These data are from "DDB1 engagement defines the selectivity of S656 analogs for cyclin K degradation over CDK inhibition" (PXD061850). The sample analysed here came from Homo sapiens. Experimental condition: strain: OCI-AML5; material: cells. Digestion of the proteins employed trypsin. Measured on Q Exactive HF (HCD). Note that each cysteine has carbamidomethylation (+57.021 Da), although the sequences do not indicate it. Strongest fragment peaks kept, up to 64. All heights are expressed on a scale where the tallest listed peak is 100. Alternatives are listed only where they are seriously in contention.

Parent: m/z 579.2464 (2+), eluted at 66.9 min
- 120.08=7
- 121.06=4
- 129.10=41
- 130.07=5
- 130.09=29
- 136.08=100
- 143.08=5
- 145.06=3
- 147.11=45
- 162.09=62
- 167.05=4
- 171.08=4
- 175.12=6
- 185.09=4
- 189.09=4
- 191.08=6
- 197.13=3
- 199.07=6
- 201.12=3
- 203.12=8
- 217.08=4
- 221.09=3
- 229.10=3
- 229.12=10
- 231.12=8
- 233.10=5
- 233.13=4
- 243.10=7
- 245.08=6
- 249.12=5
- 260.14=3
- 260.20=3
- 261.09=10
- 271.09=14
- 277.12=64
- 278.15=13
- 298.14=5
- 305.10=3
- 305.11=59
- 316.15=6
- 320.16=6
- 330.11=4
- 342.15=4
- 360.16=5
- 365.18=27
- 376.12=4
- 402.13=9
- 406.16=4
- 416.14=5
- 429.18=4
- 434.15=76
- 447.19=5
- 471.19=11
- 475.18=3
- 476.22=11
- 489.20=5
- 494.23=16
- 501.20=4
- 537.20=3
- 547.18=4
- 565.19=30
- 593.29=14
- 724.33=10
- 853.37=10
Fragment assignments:
129.10 → y(1)-H2O
130.09 → y(1)-NH3
136.08 → imm. Y
147.11 → y(1)
162.09 → a(1)
189.09 → int(ES-CO)
199.07 → int(ES-H2O)
201.12 → int(VE-CO)
203.12 → int(MV-CO)
217.08 → int(ES)
229.12 → int(VE)
231.12 → int(MV)
233.10 → int(EM-CO)
245.08 → int(DE)
260.14 → y(2)-H2O
261.09 → int(EM)
277.12 → a(2)
278.15 → y(2)
298.14 → int(VES-H2O)
305.11 → b(2)
316.15 → int(VES)
342.15 → int(EMV-H2O)
360.16 → int(EMV)
365.18 → y(3)
376.12 → int(DEM)
406.16 → a(3)
416.14 → b(3)-H2O
434.15 → b(3)
447.19 → int(MVES)
475.18 → int(DEMV)
476.22 → y(4)-H2O
489.20 → int(EMVE)
494.23 → y(4)
537.20 → a(4)
547.18 → b(4)-H2O
565.19 → b(4)
593.29 → y(5)
724.33 → y(6)
853.37 → y(7)
First choice: (+26.02)-YDEMVESMK
Match confidence: high
Explained intensity: 85%; Neutral mass: 1156.478 Da